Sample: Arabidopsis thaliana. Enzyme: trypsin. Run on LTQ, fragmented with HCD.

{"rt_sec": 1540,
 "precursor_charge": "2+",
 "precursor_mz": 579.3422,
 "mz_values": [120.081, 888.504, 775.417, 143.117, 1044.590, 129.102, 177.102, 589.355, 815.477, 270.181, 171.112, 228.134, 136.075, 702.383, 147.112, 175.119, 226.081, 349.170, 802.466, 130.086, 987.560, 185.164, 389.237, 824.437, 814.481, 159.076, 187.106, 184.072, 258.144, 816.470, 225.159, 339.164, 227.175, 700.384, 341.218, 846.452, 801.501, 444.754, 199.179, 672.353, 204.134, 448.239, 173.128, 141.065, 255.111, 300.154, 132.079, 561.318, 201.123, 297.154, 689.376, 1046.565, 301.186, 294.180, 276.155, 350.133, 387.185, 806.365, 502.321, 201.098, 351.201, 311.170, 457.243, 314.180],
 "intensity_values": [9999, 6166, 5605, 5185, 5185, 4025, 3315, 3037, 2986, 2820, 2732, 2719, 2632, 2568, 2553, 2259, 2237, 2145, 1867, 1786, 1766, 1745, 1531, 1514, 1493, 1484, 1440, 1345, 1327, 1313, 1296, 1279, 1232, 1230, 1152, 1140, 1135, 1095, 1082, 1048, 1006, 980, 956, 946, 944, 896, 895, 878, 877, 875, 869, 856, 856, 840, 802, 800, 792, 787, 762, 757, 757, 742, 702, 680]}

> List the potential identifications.
  IGVIE(cam)SLLEK (90%)

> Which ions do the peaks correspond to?
ion	m/z
y1-H2O	129.102
y1-NH3	130.086
a2	143.117
y1	147.112
b2	171.112
y2-H2O	258.144
b3	270.181
y2	276.155
int IE(cam)S	387.185
y3	389.237
y7++	444.754
y4	502.321
y5	589.355
y6	775.417
y7	888.504
y8	987.560
y9	1044.590

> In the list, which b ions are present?
b2 and b3.

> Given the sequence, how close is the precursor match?
The calculated m/z comes out at 579.3424, for an error of -0.4 ppm.

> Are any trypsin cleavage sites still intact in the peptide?
None.